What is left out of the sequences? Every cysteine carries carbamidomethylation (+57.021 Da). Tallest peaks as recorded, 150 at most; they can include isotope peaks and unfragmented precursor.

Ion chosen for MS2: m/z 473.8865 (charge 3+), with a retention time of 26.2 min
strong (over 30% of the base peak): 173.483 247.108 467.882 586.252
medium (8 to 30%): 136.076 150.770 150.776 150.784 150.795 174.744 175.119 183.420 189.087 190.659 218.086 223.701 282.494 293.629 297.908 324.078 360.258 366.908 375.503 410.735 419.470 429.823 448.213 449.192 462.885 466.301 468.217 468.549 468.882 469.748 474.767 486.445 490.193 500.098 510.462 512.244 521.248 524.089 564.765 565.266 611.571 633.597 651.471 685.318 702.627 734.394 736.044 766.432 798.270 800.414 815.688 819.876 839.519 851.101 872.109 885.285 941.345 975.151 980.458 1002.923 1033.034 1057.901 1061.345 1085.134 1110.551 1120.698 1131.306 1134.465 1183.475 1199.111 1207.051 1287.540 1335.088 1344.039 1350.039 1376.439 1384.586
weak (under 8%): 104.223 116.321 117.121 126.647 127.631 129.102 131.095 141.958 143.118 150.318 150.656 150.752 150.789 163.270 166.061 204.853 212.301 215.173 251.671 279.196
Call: QYSEQVVHNCR (99%)
Modifications: only the fixed ones
Molecular formula: C58H90N20O20S
Calculated mass: 1418.6361 Da
Precursor mass error: +1.1 ppm
Bonds covered: 6 of 10
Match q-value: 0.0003
From protein: Serine hydroxymethyltransferase (CHLRE_06g293950v5, A0A2K3DQH9)
Organism: Chlamydomonas reinhardtii
Residues the ladder does not order: Q1-Y2, E4-V6, N9-C10
Matched peaks: 586.252 y4; 467.882 prec-H2O^3; 564.765 y9^2; 468.217 prec-H2O^3+i; 293.629 y4^2; 565.266 y9^2+i; 468.549 prec-H2O^3+2i; 449.192 y3; 136.076 Y immonium; 468.882 prec-H2O^3+3i; 490.193 b4-H2O; 521.248 y8^2; 512.244 y8-H2O^2; 685.318 y5; 448.213 y7-NH3^2; 175.119 y1

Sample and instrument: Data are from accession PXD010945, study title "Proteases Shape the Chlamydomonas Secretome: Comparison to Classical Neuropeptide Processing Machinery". Sample species: Chlamydomonas reinhardtii. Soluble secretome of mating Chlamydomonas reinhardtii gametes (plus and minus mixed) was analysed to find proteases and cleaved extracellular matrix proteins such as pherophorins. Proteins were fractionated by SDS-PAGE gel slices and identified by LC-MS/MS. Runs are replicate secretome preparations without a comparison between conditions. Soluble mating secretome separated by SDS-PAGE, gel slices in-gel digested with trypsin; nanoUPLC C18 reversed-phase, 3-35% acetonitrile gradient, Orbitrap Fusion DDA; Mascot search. Conditions of this sample: material: soluble secretome of mating gametes; extract: SDS-PAGE gel slice, tryptic digest. enzyme=trypsin. Run on Orbitrap Fusion, fragmented with HCD.